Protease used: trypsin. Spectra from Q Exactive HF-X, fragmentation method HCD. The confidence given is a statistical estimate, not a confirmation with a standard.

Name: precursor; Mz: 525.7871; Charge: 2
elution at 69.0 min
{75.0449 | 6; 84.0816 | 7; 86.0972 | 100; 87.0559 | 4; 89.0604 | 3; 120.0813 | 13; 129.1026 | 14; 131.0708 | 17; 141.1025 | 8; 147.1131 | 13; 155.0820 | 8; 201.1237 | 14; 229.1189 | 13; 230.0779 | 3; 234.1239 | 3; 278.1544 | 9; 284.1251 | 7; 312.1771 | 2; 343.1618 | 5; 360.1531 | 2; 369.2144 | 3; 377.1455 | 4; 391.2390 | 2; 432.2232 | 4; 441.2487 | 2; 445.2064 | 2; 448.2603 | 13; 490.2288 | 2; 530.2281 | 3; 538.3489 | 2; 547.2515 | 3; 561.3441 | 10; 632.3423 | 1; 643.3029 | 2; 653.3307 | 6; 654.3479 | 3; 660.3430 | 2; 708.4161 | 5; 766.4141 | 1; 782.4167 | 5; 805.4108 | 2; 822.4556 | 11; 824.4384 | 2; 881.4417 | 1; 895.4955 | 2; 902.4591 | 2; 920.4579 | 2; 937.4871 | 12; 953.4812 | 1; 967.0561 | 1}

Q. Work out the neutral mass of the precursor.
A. 1049.560 Da, the result of (m/z minus 1.00728) times 2.

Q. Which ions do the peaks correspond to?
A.
* 86.0972 = immonium L/I
* 201.1237 = a2+
* 129.1026 = y1-H2O+
* 229.1189 = b2+
* 147.1131 = y1+
* 448.2603 = y4+
* 120.0813 = immonium F
* 937.4871 = y8+
* 822.4556 = y7+
* 561.3441 = y5+
* 278.1544 = y2+
* 84.0816 = immonium K-NH3
* 708.4161 = y6+
* 343.1618 = b3+
* 377.1455 = DNF internal
* 87.0559 = immonium N
* 432.2232 = NFLG internal
* 230.0779 = DN internal
* 391.2390 = y3+
* 920.4579 = y8-NH3+
* 490.2288 = b4+
* 660.3430 = b6+
* 632.3423 = a6+

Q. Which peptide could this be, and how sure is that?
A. IDNFLGIMK
Conf.: 99%

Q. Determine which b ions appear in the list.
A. b2, b3, b4 and b6.

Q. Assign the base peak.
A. The annotation at m/z 86.0972 is immonium L/I, which stands for the immonium ion of leucine or isoleucine.

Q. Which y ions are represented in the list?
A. y1, y2, y3, y4, y5, y6, y7 and y8.